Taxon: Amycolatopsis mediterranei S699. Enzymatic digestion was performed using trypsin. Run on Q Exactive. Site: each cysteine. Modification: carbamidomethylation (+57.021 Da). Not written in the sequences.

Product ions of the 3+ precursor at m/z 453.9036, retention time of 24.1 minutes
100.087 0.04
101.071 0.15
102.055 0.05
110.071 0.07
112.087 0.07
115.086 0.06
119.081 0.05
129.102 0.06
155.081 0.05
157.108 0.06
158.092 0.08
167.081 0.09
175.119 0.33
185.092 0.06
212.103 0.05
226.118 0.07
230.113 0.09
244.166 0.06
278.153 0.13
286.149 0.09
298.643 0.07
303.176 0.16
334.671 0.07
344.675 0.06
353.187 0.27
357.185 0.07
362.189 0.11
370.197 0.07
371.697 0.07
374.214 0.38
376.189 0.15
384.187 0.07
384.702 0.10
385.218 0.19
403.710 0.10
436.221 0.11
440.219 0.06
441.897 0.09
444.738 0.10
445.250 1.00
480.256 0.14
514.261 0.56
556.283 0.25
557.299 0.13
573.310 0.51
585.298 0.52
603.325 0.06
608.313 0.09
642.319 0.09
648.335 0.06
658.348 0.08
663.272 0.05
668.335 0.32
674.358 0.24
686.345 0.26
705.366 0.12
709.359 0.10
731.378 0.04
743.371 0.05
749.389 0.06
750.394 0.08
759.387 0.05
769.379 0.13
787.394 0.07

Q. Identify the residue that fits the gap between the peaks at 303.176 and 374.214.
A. With a residue mass of 71.037, alanine (A) matches the gap of 71.038.

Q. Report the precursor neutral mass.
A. The value is 1358.689 Da, the product of (m/z − 1.00728) and 3.

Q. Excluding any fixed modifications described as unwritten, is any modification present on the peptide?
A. Negative.

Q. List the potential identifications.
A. {"RLDEATTQAAQR": 0.99}

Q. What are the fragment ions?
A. 101.07 -> immonium Q | 102.06 -> immonium E | 112.09 -> immonium R-NH3 | 157.11 -> y(1)-H2O | 158.09 -> y(1)-NH3 | 175.12 -> y(1) | 212.10 -> internal TQ-H2O | 230.11 -> internal TQ | 286.15 -> y(2)-NH3 | 303.18 -> y(2) | 334.67 -> b(6)-H2O++ | 357.19 -> y(3)-NH3 | 374.21 -> y(3) | 385.22 -> b(3) | 445.25 -> y(4) | 514.26 -> b(4) | 556.28 -> y(5)-NH3 | 557.30 -> a(5) | 573.31 -> y(5) | 585.30 -> b(5) | 658.35 -> a(6) | 668.34 -> b(6)-H2O | 674.36 -> y(6) | 686.35 -> b(6) | 769.38 -> b(7)-H2O | 787.39 -> b(7)

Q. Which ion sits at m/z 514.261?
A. mz=514.261; ion=b(4); description=the first 4 residues (RLDE), charge 1+